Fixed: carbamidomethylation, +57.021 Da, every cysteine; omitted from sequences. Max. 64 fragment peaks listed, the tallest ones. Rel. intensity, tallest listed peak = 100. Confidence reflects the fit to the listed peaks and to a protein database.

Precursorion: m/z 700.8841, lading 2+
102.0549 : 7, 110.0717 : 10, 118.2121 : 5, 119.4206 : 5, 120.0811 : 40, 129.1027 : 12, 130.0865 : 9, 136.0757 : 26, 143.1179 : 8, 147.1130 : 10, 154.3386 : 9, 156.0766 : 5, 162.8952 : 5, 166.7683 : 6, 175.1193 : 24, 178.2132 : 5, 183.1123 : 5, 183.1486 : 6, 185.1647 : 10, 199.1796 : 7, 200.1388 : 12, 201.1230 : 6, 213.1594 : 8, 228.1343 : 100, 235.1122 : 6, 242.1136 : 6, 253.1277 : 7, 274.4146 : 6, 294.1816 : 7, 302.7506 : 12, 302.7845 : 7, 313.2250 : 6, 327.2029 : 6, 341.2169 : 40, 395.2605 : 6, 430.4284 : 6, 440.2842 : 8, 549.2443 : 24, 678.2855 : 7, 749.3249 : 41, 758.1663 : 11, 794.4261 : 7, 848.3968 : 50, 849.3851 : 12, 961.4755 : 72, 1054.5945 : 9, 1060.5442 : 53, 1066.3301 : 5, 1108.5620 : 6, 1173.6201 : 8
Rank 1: LNIVIVAEGAMDR
Probability: 0.99
Modified residues: none
Monoisotopic mass: 1399.7493 Da
Mass error: +3.1 ppm
Intensity explained: 62%
Observed mass: 1399.754 Da
Interpreted peaks:
102.0549 : 7 [imm E], 110.0717 : 10 [?], 118.2121 : 5 [?], 119.4206 : 5 [?], 120.0811 : 40 [?], 129.1027 : 12 [?], 130.0865 : 9 [?], 136.0757 : 26 [?], 143.1179 : 8 [?], 147.1130 : 10 [?], 154.3386 : 9 [?], 156.0766 : 5 [?], 162.8952 : 5 [?], 166.7683 : 6 [?], 175.1193 : 24 [y1], 178.2132 : 5 [?], 183.1123 : 5 [?], 183.1486 : 6 [?], 185.1647 : 10 [internal IV-CO], 199.1796 : 7 [?], 200.1388 : 12 [a2], 201.1230 : 6 [?], 213.1594 : 8 [internal IV], 228.1343 : 100 [b2], 235.1122 : 6 [?], 242.1136 : 6 [?], 253.1277 : 7 [?], 274.4146 : 6 [?], 294.1816 : 7 [?], 302.7506 : 12 [?], 302.7845 : 7 [?], 313.2250 : 6 [a3], 327.2029 : 6 [internal NIV], 341.2169 : 40 [b3], 395.2605 : 6 [?], 430.4284 : 6 [?], 440.2842 : 8 [b4], 549.2443 : 24 [y5], 678.2855 : 7 [y6], 749.3249 : 41 [y7], 758.1663 : 11 [?], 794.4261 : 7 [?], 848.3968 : 50 [y8], 849.3851 : 12 [?], 961.4755 : 72 [y9], 1054.5945 : 9 [?], 1060.5442 : 53 [y10], 1066.3301 : 5 [?], 1108.5620 : 6 [?], 1173.6201 : 8 [y11]

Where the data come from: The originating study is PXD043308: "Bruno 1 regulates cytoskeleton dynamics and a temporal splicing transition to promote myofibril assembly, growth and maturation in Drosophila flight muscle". Sample species: Drosophila melanogaster. Sample conditions: material: flight muscle. The digesting enzyme was trypsin. The mass spectrometer used was Q Exactive HF, with HCD as the fragmentation method.